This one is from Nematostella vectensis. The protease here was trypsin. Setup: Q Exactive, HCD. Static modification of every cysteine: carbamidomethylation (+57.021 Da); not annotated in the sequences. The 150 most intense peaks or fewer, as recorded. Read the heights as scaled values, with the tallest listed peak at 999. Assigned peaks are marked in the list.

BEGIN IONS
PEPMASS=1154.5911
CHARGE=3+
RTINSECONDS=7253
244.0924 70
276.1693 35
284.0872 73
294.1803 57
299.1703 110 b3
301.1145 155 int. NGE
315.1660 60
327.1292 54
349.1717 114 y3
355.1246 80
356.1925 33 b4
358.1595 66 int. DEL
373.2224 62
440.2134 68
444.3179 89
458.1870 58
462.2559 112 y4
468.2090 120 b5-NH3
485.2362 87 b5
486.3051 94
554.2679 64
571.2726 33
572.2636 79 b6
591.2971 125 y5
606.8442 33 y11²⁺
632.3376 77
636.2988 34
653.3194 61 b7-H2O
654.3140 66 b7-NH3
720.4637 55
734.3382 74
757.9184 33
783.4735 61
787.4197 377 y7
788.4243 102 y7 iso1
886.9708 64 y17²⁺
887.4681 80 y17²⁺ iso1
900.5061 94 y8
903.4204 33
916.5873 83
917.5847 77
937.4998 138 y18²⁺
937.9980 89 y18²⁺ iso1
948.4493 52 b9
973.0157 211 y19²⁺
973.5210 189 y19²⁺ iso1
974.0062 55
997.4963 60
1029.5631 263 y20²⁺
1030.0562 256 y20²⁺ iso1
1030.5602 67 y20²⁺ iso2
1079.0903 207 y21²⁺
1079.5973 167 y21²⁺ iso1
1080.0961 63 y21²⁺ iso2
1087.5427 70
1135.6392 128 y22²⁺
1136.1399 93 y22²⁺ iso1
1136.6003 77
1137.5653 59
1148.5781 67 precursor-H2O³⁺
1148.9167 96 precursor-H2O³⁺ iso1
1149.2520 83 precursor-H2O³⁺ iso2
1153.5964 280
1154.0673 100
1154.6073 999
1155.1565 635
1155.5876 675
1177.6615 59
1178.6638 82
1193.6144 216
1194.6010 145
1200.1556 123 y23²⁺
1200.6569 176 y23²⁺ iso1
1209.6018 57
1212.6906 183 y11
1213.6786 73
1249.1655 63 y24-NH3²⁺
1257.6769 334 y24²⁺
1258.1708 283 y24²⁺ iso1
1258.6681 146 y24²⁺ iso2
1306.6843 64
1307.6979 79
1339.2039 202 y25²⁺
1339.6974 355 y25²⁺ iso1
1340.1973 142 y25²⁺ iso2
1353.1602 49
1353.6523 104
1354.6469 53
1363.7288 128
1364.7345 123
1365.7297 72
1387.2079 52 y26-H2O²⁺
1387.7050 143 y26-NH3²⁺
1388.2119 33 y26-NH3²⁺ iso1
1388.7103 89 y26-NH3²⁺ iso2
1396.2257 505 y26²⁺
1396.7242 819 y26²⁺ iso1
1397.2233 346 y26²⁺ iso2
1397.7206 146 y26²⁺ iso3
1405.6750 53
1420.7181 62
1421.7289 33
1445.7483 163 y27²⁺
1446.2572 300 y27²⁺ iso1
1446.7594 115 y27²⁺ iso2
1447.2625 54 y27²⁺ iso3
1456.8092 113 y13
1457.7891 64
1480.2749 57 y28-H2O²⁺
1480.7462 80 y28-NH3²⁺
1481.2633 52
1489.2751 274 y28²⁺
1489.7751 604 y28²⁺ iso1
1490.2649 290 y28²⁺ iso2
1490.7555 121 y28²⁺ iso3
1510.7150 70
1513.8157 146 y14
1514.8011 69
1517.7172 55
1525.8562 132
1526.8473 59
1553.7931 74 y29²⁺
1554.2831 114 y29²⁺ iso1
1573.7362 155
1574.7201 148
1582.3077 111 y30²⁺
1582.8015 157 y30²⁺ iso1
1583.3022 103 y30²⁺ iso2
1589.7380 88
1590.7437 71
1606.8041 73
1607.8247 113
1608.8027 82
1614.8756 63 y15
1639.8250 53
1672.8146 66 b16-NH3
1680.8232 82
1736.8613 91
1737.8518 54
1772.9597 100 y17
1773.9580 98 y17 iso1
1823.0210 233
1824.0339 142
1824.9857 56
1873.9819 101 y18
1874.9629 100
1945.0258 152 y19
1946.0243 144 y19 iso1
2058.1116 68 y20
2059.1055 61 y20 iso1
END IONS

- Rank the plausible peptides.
  LANGESVNYDELVIATGTTGPFPSKLPVEIDSK, high, 99%

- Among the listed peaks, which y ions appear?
  y3, y4, y5, y7, y8, y11, y13, y14, y15, y17, y18, y19, y20, y21, y22, y23, y24, y25, y26, y27, y28, y29 and y30.

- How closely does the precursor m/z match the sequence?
  m/z (calc) = 1154.5944; error = -2.9 ppm.

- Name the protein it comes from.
  Ferroptosis suppressor protein 1 (NEMVEDRAFT_v1g164994, A7S0N6), residues 45 to 77.